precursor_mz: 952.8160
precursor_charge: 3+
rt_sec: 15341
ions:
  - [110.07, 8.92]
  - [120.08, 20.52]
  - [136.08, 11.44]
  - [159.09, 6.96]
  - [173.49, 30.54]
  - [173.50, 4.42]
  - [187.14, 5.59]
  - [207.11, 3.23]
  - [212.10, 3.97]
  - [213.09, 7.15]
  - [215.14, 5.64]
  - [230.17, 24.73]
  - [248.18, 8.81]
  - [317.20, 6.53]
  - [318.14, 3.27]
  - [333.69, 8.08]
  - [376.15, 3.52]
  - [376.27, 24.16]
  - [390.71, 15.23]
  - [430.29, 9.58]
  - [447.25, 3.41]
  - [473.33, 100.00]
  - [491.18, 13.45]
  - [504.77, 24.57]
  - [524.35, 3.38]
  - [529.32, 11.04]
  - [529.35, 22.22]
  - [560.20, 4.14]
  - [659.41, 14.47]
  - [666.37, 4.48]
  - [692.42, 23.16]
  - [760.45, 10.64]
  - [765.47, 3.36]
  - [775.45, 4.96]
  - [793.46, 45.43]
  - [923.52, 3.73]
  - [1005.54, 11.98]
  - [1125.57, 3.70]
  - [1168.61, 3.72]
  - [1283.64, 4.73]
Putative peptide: (+229.16)-SLVYTPDYDSFTLDSYTWPK(+229.16) (0.99)
Modifications: a TMT 6/10/11-plex tag on the N-terminus and a TMT 6/10/11-plex tag on K20; Molecular formula: C129[13C]8H196N24[15N]2O40; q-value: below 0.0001; Observed mass: 2855.426 Da
Assignments: 376.27 y1; 473.33 y2; 659.41 y3; 760.45 y4; 923.52 y5; 1125.57 y7; 317.20 b1; 430.29 b2; 529.35 b3; 692.42 b4; 793.46 b5; 1005.54 b7; 1168.61 b8; 1283.64 b9; 775.45 b5-H2O; 765.47 a5; 187.14 int TL-CO; 213.09 int PD; 215.14 int TL; 376.15 int PDY; 491.18 int PDYD; 120.08 imm. F; 136.08 imm. Y; 159.09 imm. W; 230.17 whole tag

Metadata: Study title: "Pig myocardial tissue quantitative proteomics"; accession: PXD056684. Sample species: Sus scrofa domesticus. The study asks how low cumulative doses of doxorubicin affect the myocardium of pigs with pre-existing left ventricular pressure overload from aortic banding. Sixteen pigs were split into control, doxorubicin, banding and banding plus doxorubicin groups, and the heart tissue was analysed by TMT10plex quantitative proteomics, with groups mixed within each multiplex run. Recorded for this sample: strain: Large White; material: myocardial tissue. The proteins had been digested by trypsin. Measured on Orbitrap Fusion (HCD).